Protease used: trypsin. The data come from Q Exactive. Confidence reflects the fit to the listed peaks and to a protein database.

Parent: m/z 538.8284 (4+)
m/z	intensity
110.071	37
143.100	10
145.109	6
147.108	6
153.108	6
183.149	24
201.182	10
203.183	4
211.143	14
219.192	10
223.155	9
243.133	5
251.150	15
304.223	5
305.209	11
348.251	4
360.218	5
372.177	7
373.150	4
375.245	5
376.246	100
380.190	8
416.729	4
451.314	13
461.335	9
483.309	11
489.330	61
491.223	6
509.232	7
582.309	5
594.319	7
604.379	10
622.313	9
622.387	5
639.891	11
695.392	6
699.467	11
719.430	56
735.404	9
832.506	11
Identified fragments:
y1 +K(+304.21)	451.314
y4 +PGN	719.430
y4++	360.218
y5 +L	832.506
b1 +(+304.21)-A	376.246
b2 +I	489.330
b4 +PL	699.467
a1	348.251
a2	461.335
int IP-CO	183.149
int IP	211.143
int LH-CO	223.155
int LE	243.133
int LH	251.150
int ELH	380.190
int EELH	509.232
int PLLEE	582.309
int PLLEEL	695.392
imm(H)	110.071
intact tag	305.209
Putative peptide: (+304.21)-AIPLLEELHLPGNK(+304.21), 0.99
Mods: an iTRAQ 8-plex tag on the N-terminus and an iTRAQ 8-plex tag on K14 | Chemical formula: C85[13C]14H166N24[15N]2O26 | Mass error: -1.5 ppm | Matched intensity: 74% | Residues whose order the peaks leave open: P3-L4, L5-H9, P11-N13